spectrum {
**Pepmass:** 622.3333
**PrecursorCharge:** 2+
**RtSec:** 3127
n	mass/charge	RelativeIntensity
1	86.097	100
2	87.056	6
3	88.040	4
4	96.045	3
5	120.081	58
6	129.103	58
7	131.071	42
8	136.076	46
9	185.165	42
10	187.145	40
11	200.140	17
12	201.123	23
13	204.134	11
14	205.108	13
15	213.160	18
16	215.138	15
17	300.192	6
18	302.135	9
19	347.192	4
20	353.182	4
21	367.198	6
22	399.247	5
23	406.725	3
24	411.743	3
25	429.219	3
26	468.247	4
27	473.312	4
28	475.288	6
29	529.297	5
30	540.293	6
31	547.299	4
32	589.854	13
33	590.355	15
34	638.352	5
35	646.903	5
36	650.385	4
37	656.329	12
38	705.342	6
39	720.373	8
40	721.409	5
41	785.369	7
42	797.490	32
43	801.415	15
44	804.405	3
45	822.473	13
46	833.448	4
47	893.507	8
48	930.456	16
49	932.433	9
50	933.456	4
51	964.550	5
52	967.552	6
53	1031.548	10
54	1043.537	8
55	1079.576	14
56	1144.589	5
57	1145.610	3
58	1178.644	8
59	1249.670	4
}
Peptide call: VLVFESTTYGK - highly likely, 90%
Theoretical neutral mass: 1242.6496 Da | Error: +2.0 ppm | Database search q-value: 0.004 | Protein: Spermidine synthase (PF3D7_1129000, Q8II73) | Residues: 74-84 | Organism: Plasmodium falciparum | Measured neutral mass: 1242.652 Da | Specificity: one end was not made by the enzyme | Residues whose order the peaks leave open: S6-T7, G10-K11
Peak labels:
ion	m/z
imm(L/I)	86.097
imm(F)	120.081
y1-H2O	129.103
imm(Y)	136.076
a2	185.165
y2	204.134
b2	213.160
y3	367.198
y4	468.247
y6	656.329
y7	785.369
y8	932.433
y10	1144.589

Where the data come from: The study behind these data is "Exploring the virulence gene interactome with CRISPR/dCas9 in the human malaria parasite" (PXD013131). Source species: Plasmodium falciparum 3D7. Conditions of this sample: strain: 3D7. The protein sample was treated with trypsin for digestion. Instrument = Q Exactive HF-X; fragmentation = HCD.